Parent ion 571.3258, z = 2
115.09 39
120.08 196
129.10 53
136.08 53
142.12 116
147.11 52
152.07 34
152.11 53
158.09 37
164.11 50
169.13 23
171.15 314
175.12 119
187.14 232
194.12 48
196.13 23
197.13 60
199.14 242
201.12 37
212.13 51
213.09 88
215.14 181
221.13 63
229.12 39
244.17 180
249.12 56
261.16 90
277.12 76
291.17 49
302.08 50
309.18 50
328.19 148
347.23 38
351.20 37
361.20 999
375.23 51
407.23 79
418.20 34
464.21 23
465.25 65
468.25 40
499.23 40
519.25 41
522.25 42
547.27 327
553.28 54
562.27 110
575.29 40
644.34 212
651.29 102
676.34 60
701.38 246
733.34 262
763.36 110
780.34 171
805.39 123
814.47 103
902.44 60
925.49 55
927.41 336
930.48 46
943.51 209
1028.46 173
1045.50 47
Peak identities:
147.11 y1
347.23 y3
701.38 y7
351.20 y7^2
814.47 y8
943.51 y9
199.14 b2
328.19 b3
129.10 y1-18
925.49 y9-18
171.15 a2
Interpretation: VVEIGPEAISK
Confidence: firm, 99%
Monoisotopic mass: 1140.6390 Da; Backbone bonds with an ion: 5 of 10; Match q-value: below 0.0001; Source protein: PTS glucose transporter subunit IIA (BSQ49_03310, A0A3S6QMW2); Position in protein: 6-16; Taxon: Liquorilactobacillus hordei; Neutral mass: 1140.637 Da; Order taken from the database: G5-A8, I9-S10
Probably mixed in: LTFEEDYPK (2+), giving b2 215.14, y2 244.17, y3 407.23, y4 522.25, y5 651.29, y6 780.34, y7 927.41, y8 1028.46

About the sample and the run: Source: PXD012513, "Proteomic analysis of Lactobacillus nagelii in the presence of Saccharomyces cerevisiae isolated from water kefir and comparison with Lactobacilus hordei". Enzyme used for proteolysis: trypsin. Instrument: Q Exactive HF, HCD.